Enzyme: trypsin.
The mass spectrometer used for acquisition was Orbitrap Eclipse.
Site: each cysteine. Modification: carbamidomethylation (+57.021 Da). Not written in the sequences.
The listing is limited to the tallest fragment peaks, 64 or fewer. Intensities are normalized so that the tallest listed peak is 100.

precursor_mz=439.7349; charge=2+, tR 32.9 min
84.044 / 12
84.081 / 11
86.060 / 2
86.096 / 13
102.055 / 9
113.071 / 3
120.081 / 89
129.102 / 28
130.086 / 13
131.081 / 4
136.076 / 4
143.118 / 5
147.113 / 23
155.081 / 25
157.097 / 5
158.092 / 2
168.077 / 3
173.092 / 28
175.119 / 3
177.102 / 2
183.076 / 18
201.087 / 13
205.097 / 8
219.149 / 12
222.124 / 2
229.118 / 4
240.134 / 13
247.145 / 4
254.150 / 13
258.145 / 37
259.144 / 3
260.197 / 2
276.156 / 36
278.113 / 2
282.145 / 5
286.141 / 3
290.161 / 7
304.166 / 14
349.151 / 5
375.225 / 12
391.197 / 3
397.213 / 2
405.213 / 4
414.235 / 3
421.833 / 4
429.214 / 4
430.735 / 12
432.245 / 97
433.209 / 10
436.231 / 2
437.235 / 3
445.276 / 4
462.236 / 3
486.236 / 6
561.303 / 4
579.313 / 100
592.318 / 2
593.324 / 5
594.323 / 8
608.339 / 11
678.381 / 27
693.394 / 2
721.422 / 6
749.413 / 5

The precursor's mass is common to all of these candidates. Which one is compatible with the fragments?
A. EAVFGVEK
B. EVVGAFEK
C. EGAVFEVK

Option A. Tally of matched b and y ions: 9 for A, 4 for B and 3 for C.

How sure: 99%
Fragment ions:
| m/z | ion |
|---|---|
| 84.044 | Imm-E-H2O |
| 84.081 | Imm-K-NH3 |
| 102.055 | a1 |
| 120.081 | Imm-F |
| 129.102 | y1-H2O |
| 130.086 | y1-NH3 |
| 147.113 | y1 |
| 157.097 | internal GV |
| 173.092 | a2 |
| 177.102 | internal FG-CO |
| 183.076 | b2-H2O |
| 201.087 | b2 |
| 205.097 | internal FG |
| 219.149 | internal VF-CO |
| 229.118 | internal VE |
| 247.145 | internal VF |
| 258.145 | y2-H2O |
| 276.156 | y2 |
| 282.145 | b3-H2O |
| 286.141 | internal GVE |
| 290.161 | y5++ |
| 304.166 | internal VFG |
| 375.225 | y3 |
| 414.235 | y4-H2O |
| 429.214 | b4-H2O |
| 432.245 | y4 |
| 433.209 | internal FGVE |
| 486.236 | b5-H2O |
| 561.303 | y5-H2O |
| 579.313 | y5 |
| 678.381 | y6 |
| 749.413 | y7 |